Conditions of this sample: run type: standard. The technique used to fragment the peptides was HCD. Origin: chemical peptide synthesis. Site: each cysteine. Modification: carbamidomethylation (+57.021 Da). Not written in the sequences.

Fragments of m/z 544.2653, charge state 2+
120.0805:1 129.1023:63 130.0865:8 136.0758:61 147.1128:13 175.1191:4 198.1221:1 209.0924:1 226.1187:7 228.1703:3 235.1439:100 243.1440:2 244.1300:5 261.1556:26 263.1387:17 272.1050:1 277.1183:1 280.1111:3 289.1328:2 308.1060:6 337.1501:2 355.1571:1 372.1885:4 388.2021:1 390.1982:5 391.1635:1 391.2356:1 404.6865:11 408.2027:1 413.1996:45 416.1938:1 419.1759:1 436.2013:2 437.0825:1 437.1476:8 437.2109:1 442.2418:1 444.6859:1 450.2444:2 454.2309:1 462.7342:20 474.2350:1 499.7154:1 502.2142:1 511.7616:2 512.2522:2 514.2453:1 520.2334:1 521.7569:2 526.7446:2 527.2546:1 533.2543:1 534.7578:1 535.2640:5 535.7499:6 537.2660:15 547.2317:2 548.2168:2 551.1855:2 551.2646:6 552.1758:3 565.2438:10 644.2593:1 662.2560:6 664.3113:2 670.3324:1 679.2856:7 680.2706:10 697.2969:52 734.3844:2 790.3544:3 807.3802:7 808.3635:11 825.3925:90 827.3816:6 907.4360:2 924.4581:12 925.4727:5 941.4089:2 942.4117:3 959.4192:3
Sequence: YVKCFENK
Certainty: 0.99
Mods: only the fixed ones
Chemical formula: C49H74N12O14S
Calculated mass: 1086.5168 Da
Error: -0.7 ppm
Explained intensity: 89%
Bonds covered: 7 of 7
Residues the ladder does not order: none
Marked peaks: 120.0805 Imm-F | 129.1023 y1-H2O | 130.0865 y1-NH3 | 136.0758 Imm-Y | 147.1128 y1 | 228.1703 internal-VK | 235.1439 a2 | 243.1440 y2-H2O | 244.1300 y2-NH3 | 261.1556 y2 | 263.1387 b2 | 277.1183 internal-FE | 280.1111 internal-CF-CO | 289.1328 internal-KC | 308.1060 internal-CF | 372.1885 y3-H2O | 388.2021 internal-VKC | 390.1982 y3 | 391.1635 internal-FEN | 391.2356 b3 | 404.6865 y6-NH3^2 | 413.1996 y6^2 | 436.2013 internal-KCF | 437.1476 internal-CFE | 462.7342 y7^2 | 533.2543 b4-H2O | 535.2640 parent-H2O^2 | 535.7499 parent-NH3^2 | 537.2660 y4 | 551.2646 b4 | 565.2438 internal-KCFE | 679.2856 y5-H2O | 680.2706 y5-NH3 | 697.2969 y5 | 807.3802 y6-H2O | 808.3635 y6-NH3 | 825.3925 y6 | 827.3816 b6 | 907.4360 y7-NH3 | 924.4581 y7